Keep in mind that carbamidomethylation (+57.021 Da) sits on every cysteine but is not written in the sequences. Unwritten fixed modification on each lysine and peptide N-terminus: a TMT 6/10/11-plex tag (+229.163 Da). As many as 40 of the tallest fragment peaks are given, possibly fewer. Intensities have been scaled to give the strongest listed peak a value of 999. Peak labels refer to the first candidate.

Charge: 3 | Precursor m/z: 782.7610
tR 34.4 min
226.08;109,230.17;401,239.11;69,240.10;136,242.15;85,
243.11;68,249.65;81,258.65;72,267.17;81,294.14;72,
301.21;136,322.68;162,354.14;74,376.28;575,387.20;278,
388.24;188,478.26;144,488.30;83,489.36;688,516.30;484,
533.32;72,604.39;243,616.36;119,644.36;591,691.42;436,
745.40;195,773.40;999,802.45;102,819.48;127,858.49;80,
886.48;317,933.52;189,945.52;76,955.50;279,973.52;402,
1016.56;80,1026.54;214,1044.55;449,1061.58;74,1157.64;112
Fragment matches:
mz,ion
230.17,intact tag
242.15,int. LQ
243.11,int. QN
301.21,b1
376.28,y1
388.24,b2
488.30,a3
489.36,y2
516.30,b3
604.39,y3
616.36,a4
644.36,b4
691.42,y4
745.40,a5
773.40,b5
802.45,y5-NH3
819.48,y5
858.49,a6
886.48,b6
933.52,y6
945.52,a7
955.50,b7-H2O
973.52,b7
1016.56,a8
1026.54,b8-H2O
1044.55,b8
1061.58,y7
1157.64,b9
Peptide matches: {"ASQQELSALQQNQSDLK": "very strong, 99%"}
Mods: only the fixed ones
Calculated mass: 2345.2592 Da
Mass error: +0.8 ppm
Backbone bonds with an ion: 16 of 16
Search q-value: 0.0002
Taxon: Rattus norvegicus

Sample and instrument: Origin (species): Rattus norvegicus. Conditions of this sample: material: whole brain. The digesting enzyme was trypsin. Data were collected with HCD fragmentation on Orbitrap Fusion.